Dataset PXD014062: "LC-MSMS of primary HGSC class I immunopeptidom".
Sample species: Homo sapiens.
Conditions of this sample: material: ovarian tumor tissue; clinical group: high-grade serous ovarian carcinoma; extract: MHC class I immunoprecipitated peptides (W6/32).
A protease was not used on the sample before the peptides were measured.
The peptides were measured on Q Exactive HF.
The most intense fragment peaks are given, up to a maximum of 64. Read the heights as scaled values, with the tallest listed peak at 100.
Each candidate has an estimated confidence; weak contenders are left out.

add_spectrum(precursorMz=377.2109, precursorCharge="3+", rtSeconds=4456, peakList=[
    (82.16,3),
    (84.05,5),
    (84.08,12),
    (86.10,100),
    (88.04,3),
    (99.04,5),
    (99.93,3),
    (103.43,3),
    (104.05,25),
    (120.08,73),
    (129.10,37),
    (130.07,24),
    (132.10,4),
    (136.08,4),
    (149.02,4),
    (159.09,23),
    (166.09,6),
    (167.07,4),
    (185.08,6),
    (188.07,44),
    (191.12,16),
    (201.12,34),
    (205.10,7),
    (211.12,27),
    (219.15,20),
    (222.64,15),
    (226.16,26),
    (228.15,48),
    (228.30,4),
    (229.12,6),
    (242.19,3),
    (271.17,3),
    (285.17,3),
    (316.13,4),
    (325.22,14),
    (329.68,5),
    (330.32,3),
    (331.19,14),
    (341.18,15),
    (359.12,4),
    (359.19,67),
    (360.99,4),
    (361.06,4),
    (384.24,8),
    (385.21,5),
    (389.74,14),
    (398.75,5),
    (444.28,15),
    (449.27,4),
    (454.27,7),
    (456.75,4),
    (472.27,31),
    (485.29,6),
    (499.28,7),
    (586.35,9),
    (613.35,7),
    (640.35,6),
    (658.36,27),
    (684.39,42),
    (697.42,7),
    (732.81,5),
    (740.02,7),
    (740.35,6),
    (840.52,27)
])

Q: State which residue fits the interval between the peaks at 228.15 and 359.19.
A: A difference of 131.04 is observed; it matches methionine (M), residue mass 131.04.

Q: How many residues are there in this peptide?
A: Its length is 9 residues.

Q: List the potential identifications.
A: ARMIPKVEW (prob. 0.99)

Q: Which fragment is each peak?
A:
m/z 205.10: y1
m/z 658.36: y5
m/z 329.68: y5++
m/z 228.15: b2
m/z 359.19: b3
m/z 472.27: b4
m/z 285.17: b5++
m/z 697.42: b6
m/z 398.75: b7++
m/z 316.13: y2-H2O
m/z 640.35: y5-H2O
m/z 211.12: b2-NH3
m/z 341.18: b3-H2O
m/z 389.74: b7-H2O++
m/z 331.19: a3
m/z 444.28: a4
m/z 201.12: internal VE-CO
m/z 226.16: internal PK
m/z 229.12: internal VE
m/z 325.22: internal PKV
m/z 454.27: internal PKVE
m/z 84.05: immonium E-H2O
m/z 84.08: immonium K-NH3
m/z 86.10: immonium L/I
m/z 104.05: immonium M
m/z 159.09: immonium W

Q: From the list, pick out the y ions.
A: y1 and y5.

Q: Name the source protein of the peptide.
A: Multifunctional methyltransferase subunit TRM112-like protein (TRMT112, Q9UI30), residues 43 to 51.

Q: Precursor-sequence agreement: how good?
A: The mass error is -0.5 ppm, as the calculated m/z is 377.2111.

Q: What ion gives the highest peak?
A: Peak m/z 86.10 -> immonium L/I: the immonium ion of leucine or isoleucine.